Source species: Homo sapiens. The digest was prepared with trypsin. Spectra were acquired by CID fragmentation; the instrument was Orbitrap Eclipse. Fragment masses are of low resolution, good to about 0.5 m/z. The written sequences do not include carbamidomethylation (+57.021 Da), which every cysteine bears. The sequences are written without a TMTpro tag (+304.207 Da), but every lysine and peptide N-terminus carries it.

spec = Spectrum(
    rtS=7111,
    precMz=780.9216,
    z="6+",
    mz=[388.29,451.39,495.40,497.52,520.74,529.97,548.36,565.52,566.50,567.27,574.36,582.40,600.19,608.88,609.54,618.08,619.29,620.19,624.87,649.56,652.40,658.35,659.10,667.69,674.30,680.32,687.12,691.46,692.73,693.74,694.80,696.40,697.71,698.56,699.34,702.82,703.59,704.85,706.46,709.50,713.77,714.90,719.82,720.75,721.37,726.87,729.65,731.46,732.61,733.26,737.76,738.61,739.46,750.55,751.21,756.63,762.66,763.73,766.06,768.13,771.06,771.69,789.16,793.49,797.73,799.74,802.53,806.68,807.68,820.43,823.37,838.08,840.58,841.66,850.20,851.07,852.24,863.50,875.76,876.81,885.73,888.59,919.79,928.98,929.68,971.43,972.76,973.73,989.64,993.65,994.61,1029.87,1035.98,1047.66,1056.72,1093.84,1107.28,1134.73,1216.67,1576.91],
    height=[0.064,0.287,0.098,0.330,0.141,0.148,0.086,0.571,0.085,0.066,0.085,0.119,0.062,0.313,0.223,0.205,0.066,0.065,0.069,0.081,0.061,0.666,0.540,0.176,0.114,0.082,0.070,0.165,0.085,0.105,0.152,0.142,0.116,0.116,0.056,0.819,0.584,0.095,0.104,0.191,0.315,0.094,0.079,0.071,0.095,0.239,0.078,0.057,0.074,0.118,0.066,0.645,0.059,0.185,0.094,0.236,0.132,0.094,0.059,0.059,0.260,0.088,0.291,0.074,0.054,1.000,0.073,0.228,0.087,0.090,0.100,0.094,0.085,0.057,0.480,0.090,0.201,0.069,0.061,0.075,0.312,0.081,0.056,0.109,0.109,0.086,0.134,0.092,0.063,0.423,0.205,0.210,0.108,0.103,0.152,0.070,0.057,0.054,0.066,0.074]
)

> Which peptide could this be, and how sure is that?
IFPPETSASVAATPPPSTASAPAAVNSSASADKPLSNMK
Conf.: 99%

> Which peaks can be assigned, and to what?
738.61	b12^2+
565.52	b2
850.20	y10^2+
993.65	y6
497.52	y6^2+
713.77	y7^2+
885.73	y11^2+
451.39	y1
771.06	y8^2+
806.68	y9^2+
1029.87	y14^2+ or y26-18^3+
994.61	y6 M+1
696.40	y3
972.76	y13^2+
582.40	y2
823.37	y19^3+
566.50	b2 M+1
888.59	b5
1576.91	b13
1216.67	b9-18
989.64	b6